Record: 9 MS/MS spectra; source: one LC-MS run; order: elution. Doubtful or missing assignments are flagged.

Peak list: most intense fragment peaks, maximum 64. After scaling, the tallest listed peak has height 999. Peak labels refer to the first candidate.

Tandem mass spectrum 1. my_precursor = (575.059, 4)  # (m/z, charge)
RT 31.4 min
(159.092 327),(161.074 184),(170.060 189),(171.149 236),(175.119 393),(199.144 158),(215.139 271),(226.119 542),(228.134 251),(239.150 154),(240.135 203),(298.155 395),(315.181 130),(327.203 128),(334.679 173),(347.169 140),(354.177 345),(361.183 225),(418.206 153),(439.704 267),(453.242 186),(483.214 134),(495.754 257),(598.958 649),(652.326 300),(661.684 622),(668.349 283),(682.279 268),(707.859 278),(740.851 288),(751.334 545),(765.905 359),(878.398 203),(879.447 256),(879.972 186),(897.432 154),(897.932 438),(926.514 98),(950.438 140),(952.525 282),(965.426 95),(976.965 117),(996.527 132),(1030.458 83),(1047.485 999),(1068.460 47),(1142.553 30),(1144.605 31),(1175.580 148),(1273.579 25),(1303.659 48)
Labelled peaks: 159.092: imm(W), 171.149: int. VV-CO, 175.119: y1, 199.144: int. VV, 226.119: int. PQ, 228.134: int. QV, 298.155: b2-NH3, 315.181: b2, 327.203: int. QVV, 334.679: b5^2, 354.177: int. PQQ, 361.183: y3, 453.242: int. PQQV, 661.684: y18^3, 668.349: b5, 707.859: y13-NH3^2, 751.334: y7, 765.905: y14^2, 950.438: y9, 1030.458: y10-NH3, 1047.485: y10, 1175.580: y11
Plausible peptides:
- KWPQQVVQKKPAQGGEFGER - 99%
Molecular formula: C103H161N31O29
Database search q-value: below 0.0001
Source protein: High mobility group AT-hook 2 (Hmga2, Q6NSP9)
Taxon: Mus musculus
Order not fixed by the main ion series: K1-W2, P3-Q5, V7-K9, A12-Q13, G14-F17, G18-E19

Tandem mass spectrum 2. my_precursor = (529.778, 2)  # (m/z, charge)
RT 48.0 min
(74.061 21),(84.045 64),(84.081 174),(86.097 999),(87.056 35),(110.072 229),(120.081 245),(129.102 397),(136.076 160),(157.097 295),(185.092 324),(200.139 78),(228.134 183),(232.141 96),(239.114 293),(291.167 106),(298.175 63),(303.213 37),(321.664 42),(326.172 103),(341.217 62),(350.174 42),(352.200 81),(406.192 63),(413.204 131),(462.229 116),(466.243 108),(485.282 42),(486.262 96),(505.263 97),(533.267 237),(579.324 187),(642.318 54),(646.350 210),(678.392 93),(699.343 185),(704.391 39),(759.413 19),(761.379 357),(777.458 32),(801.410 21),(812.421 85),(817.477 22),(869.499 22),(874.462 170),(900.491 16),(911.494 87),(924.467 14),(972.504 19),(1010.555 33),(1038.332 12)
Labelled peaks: 74.061: imm(T), 84.045: imm(E-H2O), 86.097: imm(L/I), 157.097: a2, 185.092: b2, 232.141: y2, 298.175: b3, 326.172: int. PLD, 413.204: b4, 462.229: y4, 486.262: y9^2, 533.267: y5, 646.350: y6, 761.379: y7, 874.462: y8
Plausible peptides:
- SPLDLATEGR - 99%
Molecular formula: C44H75N13O17
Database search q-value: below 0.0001
Source protein: E3 ubiquitin-protein ligase MIB2 (Mib2, Q8R516)
Taxon: Mus musculus
Order not fixed by the main ion series: T7-E8, G9-R10

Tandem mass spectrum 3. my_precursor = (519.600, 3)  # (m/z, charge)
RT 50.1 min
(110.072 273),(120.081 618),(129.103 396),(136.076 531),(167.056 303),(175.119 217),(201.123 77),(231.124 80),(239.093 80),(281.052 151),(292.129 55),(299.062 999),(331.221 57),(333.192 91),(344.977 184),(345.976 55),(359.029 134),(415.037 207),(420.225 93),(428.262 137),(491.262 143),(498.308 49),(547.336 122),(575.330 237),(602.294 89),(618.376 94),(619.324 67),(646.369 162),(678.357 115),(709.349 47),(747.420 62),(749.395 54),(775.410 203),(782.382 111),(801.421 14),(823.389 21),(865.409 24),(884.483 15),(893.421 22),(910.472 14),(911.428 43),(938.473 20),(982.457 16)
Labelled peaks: 120.081: imm(F), 129.103: y1-H2O, 136.076: imm(Y), 333.192: y2, 420.225: y3, 428.262: b4, 491.262: y4, 547.336: a5, 575.330: b5, 602.294: y5-NH3, 618.376: a6, 619.324: y5, 646.369: b6, 747.420: a7, 775.410: b7, 782.382: y6, 893.421: y7-H2O, 911.428: y7, 938.473: b8, 982.457: y8
Plausible peptides:
- RLGTFAEYQASWK - 99%
Molecular formula: C72H105N19O20
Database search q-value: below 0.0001
Source protein: Protein Shroom2 (Shroom2, A2ALU4)
Taxon: Mus musculus
Order not fixed by the main ion series: R1-T4, W12-K13

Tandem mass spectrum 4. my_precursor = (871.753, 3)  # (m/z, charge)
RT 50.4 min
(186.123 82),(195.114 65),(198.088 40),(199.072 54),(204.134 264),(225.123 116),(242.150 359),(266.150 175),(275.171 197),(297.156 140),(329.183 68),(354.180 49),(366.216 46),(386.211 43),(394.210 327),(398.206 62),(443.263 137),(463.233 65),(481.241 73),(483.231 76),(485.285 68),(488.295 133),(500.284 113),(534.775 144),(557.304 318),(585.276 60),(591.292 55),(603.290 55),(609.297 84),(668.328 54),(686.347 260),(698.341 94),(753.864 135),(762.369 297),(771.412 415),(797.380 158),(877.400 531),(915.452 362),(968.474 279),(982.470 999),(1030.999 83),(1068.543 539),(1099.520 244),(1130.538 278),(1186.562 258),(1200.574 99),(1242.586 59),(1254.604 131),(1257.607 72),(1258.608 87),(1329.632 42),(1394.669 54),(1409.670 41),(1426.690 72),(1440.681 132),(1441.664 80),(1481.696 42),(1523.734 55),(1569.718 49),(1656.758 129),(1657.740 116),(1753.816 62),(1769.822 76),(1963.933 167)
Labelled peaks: 225.123: b2-NH3, 242.150: b2, 329.183: b3, 386.211: y7^2, 398.206: b4-H2O, 488.295: y4, 534.775: y10^2, 771.412: y7, 1068.543: y10, 1099.520: y21^2, 1186.562: y23^2, 1254.604: y12, 1440.681: y14, 1569.718: y15, 1656.758: y16, 1769.822: y17
Plausible peptides:
- IQSSPMTVISEGEGEPAEPADNKAR - 90%
Molecular formula: C108H177N31O42S
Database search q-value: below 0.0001
Source protein: NHS-like protein 1 (Nhsl1, Q8CAF4)
Taxon: Mus musculus
Order not fixed by the main ion series: I1-Q2, P5-V8, G12-E13, G14-E15, P16-E18, P19-D21, N22-R25
Further peaks fit a co-eluting peptide: AGPAWMVTRTEGHEETPLPPAQSQTQEGGPAAGK [z=4] - 204.134: y2, 275.171: y3, 297.156: b4, 443.263: y5, 500.284: y6, 557.304: y7, 686.347: y8, 915.452: y10, 1130.538: y12, 1257.607: b12, 1258.608: y13, 1394.669: b13, 1426.690: y15, 1963.933: b18

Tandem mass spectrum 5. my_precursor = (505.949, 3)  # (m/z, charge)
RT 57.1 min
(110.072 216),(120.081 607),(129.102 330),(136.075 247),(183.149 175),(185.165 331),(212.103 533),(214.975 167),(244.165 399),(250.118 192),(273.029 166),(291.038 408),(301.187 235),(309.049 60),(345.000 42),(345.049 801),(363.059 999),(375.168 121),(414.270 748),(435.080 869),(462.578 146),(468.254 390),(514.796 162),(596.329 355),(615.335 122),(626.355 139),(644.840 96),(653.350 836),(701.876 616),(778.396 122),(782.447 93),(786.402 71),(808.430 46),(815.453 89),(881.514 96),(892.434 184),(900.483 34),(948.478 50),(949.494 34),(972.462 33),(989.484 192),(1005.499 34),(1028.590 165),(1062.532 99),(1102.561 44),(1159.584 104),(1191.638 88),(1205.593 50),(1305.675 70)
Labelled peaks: 120.081: imm(F), 129.102: y1-H2O, 136.075: imm(Y), 183.149: a2, 212.103: int. PN, 244.165: y2, 301.187: y3, 375.168: int. PNY, 414.270: y4, 468.254: y12^3, 514.796: y9^2, 596.329: y10^2, 626.355: y6, 644.840: y11-NH3^2, 653.350: y11^2, 701.876: y12^2, 782.447: y7, 881.514: y8, 1028.590: y9, 1102.561: b9, 1191.638: y10, 1305.675: y11
Plausible peptides:
- LPNYFVRPDLGPK - 99%
Molecular formula: C72H110N18O18
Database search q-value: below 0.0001
Source protein: Lysine-specific demethylase 3A (Kdm3a, Q6PCM1)
Taxon: Mus musculus
Order not fixed by the main ion series: P8-D9, P12-K13

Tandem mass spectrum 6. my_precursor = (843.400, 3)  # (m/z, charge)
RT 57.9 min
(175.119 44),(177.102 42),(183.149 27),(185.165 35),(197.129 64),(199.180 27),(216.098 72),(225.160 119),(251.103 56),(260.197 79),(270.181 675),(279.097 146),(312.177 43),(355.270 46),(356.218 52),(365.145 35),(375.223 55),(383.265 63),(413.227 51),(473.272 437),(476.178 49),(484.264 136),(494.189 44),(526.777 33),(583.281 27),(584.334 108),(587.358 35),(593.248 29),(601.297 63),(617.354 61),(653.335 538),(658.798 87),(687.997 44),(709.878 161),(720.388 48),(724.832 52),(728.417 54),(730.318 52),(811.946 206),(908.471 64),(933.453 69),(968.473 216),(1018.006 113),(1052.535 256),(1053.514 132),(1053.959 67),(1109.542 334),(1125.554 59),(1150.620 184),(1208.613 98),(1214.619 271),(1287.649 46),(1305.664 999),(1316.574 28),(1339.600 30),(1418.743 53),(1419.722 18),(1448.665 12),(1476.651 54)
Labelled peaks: 251.103: a2, 260.197: y2, 279.097: b2, 476.178: b4-H2O, 494.189: b4, 526.777: y9^2, 720.388: y6-NH3, 730.318: b12-NH3^2, 968.473: y16^2, 1018.006: y17^2, 1052.535: y9, 1125.554: y19^2, 1339.600: b11, 1448.665: a12, 1476.651: b12
Plausible peptides:
- YDSQVAEENRFHPSMLSNYLK - 90%
Molecular formula: C111H166N30O36S
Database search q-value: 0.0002
Source protein: mRNA-capping enzyme (Rngtt, O55236)
Taxon: Mus musculus
Order not fixed by the main ion series: Y1-D2, S3-Q4, A6-F11, P13-Y19, L20-K21

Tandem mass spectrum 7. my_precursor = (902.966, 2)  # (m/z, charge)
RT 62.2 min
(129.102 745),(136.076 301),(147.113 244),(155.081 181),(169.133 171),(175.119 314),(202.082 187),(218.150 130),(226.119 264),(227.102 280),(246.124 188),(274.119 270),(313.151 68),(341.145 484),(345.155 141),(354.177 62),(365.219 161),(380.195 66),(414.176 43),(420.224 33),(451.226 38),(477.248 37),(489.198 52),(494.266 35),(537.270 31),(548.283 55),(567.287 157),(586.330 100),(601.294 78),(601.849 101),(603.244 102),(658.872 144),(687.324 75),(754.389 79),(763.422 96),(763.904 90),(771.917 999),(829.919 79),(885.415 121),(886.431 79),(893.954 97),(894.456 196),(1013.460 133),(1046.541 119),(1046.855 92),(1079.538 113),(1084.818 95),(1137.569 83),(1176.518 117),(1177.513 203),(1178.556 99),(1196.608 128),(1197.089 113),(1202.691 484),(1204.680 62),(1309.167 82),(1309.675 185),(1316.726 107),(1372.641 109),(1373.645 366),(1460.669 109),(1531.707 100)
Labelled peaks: 129.102: y1-H2O, 147.113: y1, 218.150: y2, 341.145: int. PEN, 365.219: y3, 489.198: b4, 494.266: y4, 601.849: y10^2, 603.244: b5, 658.872: y11^2, 771.917: y13^2, 829.919: b14^2, 893.954: precursor-H2O^2, 894.456: precursor-NH3^2, 1202.691: y10, 1316.726: y11
Plausible peptides:
- FDPENPQTLRLEFAK - 99%
Molecular formula: C82H125N21O25
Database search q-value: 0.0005
Source protein: RNA-binding protein with multiple splicing 2 (Rbpms2, Q8VC52)
Taxon: Mus musculus
Order not fixed by the main ion series: F1-D2, P3-E4, P6-L11
Further peaks fit a co-eluting peptide: SWASPVYTETDGTFSR [z=2] - 175.119: y1, 274.119: b2, 345.155: b3, 567.287: y5, 1013.460: y9, 1176.518: y10, 1372.641: y12

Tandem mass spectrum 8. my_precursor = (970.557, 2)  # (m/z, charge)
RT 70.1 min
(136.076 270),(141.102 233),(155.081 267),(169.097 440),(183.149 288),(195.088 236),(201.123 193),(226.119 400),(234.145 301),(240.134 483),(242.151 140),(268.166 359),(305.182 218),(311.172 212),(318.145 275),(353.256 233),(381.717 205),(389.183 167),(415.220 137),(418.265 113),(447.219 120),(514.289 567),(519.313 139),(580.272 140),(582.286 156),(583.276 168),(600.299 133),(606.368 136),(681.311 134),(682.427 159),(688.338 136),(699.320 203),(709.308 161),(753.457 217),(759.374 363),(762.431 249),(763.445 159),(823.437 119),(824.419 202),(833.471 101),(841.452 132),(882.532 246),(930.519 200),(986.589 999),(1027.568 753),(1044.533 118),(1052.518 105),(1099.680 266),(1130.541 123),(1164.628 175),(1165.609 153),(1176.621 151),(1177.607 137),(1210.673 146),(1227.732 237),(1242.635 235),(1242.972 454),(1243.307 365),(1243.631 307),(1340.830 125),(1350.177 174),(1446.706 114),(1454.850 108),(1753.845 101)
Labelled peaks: 201.123: b2, 234.145: y2, 305.182: y3, 415.220: b4, 418.265: y4, 519.313: y5, 582.286: b6-H2O, 583.276: b6-NH3, 600.299: b6, 763.445: y14^2, 823.437: b8-H2O, 824.419: b8-NH3, 841.452: b8, 986.589: y9, 1099.680: y10, 1227.732: y11, 1340.830: y12, 1454.850: y13
Plausible peptides:
- LSVDANLQIPKELTLASK - 99%
Molecular formula: C86H150N22O28
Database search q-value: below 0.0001
Source protein: Pre-mRNA cleavage complex 2 protein Pcf11 (Pcf11, G3X9Z4)
Taxon: Mus musculus
Order not fixed by the main ion series: L1-S2, V3-D4, P10-L13, S17-K18

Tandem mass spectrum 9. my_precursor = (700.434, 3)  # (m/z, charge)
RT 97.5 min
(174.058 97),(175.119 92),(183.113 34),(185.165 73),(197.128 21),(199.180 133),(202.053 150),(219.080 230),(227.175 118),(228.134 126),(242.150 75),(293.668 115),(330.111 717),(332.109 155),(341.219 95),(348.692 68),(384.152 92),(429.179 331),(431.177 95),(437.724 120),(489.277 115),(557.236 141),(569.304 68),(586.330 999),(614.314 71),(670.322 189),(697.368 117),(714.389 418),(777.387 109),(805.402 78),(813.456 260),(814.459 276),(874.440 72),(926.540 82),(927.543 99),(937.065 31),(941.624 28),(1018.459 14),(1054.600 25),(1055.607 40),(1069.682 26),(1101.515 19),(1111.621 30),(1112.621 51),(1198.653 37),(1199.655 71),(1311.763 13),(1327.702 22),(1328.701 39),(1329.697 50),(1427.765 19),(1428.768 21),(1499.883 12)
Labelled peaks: 199.180: a2, 227.175: b2, 937.065: y16^2, 941.624: y8, 1069.682: y9, 1499.883: y13
Plausible peptides:
- LLLFLSTELQALQILQKK - 60%
- another sequence or form - 40%

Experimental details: The analysed material came from Mus musculus. The study asks how the Xist-binding protein SPEN mediates gene silencing during X-chromosome loss of activity in mouse embryos and embryonic stem cells. Proteomics after GFP-trap pull-down from nuclear extracts was used to identify protein partners of SPEN's SPOC domain. Recorded for this sample: material: nuclear extract; extract: GFP-trap immunoprecipitate. Digest: trypsin. Instrument: Q Exactive HF-X (fragmentation by HCD).